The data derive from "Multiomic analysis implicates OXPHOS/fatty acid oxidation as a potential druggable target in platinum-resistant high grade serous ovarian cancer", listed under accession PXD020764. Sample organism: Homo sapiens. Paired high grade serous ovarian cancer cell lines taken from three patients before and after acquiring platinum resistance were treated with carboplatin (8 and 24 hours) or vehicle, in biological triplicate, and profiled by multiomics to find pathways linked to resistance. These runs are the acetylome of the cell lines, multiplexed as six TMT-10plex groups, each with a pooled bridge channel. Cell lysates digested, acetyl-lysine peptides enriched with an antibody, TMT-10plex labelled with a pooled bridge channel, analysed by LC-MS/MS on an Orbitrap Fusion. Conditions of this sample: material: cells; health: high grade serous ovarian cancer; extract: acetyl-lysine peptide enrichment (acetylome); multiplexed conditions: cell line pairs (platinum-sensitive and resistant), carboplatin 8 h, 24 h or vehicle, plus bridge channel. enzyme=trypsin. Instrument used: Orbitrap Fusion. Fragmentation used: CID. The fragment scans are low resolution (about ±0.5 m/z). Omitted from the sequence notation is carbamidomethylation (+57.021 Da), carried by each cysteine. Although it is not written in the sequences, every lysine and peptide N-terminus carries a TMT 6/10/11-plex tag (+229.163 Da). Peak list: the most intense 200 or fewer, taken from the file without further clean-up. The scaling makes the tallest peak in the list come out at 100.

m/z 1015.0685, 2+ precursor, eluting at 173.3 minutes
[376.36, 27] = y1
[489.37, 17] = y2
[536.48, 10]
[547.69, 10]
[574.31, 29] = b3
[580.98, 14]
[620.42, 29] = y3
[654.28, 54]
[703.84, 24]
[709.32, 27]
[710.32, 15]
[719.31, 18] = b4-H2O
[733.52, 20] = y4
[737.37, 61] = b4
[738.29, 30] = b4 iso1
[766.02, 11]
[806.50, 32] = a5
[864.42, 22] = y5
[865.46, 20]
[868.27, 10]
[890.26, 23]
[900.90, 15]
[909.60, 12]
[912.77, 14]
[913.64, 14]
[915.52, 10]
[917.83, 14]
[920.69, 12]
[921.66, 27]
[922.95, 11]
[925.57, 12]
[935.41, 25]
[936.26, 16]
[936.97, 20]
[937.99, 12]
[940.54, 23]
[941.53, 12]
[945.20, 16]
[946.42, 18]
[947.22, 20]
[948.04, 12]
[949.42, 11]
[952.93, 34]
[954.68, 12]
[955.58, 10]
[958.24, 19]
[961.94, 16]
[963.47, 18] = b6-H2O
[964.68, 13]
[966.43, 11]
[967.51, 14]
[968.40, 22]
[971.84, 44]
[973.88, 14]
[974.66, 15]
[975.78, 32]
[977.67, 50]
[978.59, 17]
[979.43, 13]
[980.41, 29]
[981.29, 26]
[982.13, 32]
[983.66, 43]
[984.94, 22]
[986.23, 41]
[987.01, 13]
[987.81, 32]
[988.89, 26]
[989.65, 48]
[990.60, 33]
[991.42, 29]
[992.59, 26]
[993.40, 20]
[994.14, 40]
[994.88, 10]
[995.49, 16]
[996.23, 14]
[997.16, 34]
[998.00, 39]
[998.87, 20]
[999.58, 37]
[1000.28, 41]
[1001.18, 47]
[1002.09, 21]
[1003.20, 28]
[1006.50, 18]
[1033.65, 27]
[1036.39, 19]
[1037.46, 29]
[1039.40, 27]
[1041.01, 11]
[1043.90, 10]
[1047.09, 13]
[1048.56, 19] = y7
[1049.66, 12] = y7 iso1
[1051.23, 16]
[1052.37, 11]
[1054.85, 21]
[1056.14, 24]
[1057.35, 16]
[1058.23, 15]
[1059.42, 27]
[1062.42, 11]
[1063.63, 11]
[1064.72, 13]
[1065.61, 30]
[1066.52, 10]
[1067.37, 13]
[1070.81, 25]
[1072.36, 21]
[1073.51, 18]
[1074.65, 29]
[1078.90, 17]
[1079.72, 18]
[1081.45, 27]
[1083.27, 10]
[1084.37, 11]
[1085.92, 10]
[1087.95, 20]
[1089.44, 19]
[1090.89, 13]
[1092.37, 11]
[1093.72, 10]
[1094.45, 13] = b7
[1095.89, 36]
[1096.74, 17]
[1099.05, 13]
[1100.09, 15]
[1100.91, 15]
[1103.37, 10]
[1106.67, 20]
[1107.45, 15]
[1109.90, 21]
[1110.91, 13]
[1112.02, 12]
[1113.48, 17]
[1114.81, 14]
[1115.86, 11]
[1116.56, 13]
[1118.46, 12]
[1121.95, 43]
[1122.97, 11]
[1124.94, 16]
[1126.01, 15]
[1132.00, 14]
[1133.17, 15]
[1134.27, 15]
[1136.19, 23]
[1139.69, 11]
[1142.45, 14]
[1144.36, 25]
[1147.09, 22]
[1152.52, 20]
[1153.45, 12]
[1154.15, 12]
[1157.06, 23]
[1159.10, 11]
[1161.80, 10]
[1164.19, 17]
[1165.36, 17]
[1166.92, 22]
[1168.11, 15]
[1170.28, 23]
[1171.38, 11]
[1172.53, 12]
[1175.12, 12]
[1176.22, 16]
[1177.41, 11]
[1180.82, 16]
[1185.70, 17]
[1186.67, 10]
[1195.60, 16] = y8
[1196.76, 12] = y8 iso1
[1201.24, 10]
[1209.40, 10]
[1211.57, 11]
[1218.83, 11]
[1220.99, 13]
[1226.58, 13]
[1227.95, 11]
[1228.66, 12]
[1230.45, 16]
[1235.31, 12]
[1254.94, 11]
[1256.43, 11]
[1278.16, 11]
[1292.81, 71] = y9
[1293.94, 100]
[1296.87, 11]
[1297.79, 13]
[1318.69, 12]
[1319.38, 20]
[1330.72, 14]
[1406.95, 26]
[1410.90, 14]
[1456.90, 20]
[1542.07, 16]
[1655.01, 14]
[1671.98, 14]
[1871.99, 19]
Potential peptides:
#1 ENTYPFLAMIMLK, 90%
Modifications: only the fixed ones; Monoisotopic mass: 2028.1194 Da; Intensity explained: 11%; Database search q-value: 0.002; Observed mass: 2028.122 Da